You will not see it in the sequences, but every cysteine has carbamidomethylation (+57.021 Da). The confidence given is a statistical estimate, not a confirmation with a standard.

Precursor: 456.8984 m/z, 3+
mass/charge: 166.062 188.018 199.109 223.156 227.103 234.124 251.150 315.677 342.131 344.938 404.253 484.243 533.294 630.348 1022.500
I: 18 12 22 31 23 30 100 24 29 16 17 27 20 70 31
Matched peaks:
m/z 251.150: b2
m/z 630.348: y5
m/z 223.156: a2
m/z 342.131: internal PED
m/z 484.243: internal PEKE
m/z 315.677: y5^2+
m/z 227.103: internal PE
m/z 199.109: internal PE-CO
m/z 533.294: y4
m/z 404.253: y3
Proposed sequence: LHPEDFPEKEK
Estimated confidence: probable, 90%
Close rivals: none close
PTMs: none; Formula: C62H93N15O20; Calculated mass: 1367.6721 Da; Precursor mass error: +0.9 ppm; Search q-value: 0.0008; Protein: NADH dehydrogenase [ubiquinone] 1 subunit C2 (Ndufc2, Q9CQ54); Protein positions: 96-106; Species: Mus musculus; Observed mass: 1367.673 Da; Order taken from the database: L1-H2, P3-F6, K9-K11

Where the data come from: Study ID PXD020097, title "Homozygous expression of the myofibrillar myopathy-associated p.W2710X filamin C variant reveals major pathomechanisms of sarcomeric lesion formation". Sample source (organism): Mus musculus. The study examines homozygous knock-in mice carrying the myofibrillar myopathy-associated filamin C p.W2711X truncation to uncover mechanisms of sarcomeric lesion formation. Type I and type II fibers were laser-microdissected from soleus muscle of homozygous and wild-type mice and compared by label-free spectral-counting proteomics. Sample conditions: material: soleus muscle fiber sarcoplasm, laser-microdissected; extract: tryptic digest. The digesting enzyme was trypsin. Mass spectrometer used: Q Exactive.